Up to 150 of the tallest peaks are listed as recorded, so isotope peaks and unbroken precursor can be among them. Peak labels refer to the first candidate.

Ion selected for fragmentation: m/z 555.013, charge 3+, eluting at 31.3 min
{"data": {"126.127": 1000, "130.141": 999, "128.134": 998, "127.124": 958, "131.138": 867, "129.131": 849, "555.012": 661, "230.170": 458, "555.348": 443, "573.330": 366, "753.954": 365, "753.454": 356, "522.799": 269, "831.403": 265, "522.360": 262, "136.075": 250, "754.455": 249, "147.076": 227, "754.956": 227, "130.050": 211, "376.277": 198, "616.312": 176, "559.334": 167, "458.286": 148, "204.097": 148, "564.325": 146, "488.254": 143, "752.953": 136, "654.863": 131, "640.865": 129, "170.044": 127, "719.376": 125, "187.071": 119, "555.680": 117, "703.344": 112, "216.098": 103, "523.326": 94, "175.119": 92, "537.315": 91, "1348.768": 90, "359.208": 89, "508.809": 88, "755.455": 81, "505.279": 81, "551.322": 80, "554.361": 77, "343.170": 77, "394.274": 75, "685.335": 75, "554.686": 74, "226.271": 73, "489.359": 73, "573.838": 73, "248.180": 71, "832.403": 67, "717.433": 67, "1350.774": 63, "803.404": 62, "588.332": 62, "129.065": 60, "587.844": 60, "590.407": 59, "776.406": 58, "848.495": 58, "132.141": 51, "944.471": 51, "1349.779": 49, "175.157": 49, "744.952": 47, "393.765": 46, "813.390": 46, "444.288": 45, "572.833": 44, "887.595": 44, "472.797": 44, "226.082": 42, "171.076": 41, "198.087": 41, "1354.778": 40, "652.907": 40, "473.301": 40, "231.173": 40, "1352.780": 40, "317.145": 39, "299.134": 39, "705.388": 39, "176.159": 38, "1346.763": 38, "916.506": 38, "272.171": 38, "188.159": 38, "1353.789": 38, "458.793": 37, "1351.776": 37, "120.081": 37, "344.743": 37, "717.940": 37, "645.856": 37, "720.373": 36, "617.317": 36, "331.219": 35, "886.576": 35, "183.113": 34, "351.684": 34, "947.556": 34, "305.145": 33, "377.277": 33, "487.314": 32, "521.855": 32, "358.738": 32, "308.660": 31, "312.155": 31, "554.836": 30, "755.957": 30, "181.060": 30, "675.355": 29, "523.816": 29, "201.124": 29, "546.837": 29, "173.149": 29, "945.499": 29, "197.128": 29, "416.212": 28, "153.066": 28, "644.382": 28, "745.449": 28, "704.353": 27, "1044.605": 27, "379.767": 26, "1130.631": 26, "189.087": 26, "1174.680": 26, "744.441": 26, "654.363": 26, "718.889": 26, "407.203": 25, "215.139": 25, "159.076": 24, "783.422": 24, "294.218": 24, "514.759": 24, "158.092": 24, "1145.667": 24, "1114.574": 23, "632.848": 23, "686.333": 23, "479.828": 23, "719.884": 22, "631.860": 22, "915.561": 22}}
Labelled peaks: 376.277 y(1) +K[+229.1629], 489.359 y(2) +L, 590.407 y(3) +T, 848.495 y(5) +EE, 947.556 y(6) +V, 652.907 y(7)^2+ +K[+229.1629], 359.208 b(1) +[+229.1629]-E, 358.738 b(2)^2+ +K[+229.1629], 472.797 b(4)^2+ +VE, 537.315 b(5)^2+ +E, 1174.680 b(6) +T, 587.844 b(6)^2+, 644.382 b(7)^2+ +L, 331.219 a(1), 555.012 precursor^3+, 230.170 cleaved tag, 126.127 tag reporter, 127.124 tag reporter, 128.134 tag reporter, 129.131 tag reporter, 130.141 tag reporter, 131.138 tag reporter, 132.141 tag reporter M+1, 231.173 cleaved tag M+1, 377.277 y(1) M+1, 473.301 b(4)^2+ M+1, 555.348 precursor^3+ M+1, 555.680 precursor^3+ M+2
Proposed peptides:
- [+229.1629]-EK[+229.1629]VEETLK[+229.1629] - 90%
Mods: a TMT 6/10/11-plex tag on the N-terminus, a TMT 6/10/11-plex tag on K2 and a TMT 6/10/11-plex tag on K8
Elemental formula: C66[13C]12H134N13[15N]3O22
Calculated monoisotopic mass: 1662.0172 Da
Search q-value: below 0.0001
Species: Homo sapiens
Measured neutral mass: 1662.017 Da
Order not shown by the fragments: none

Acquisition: Taxonomy: Homo sapiens. Experimental condition: strain: SaOS-2; material: osteosarcoma cells; tmt mix: MST4 overexpression and empty vector control, three replicates each. Digested with trypsin. Peptides were fragmented with HCD and the spectra were recorded on Orbitrap Fusion.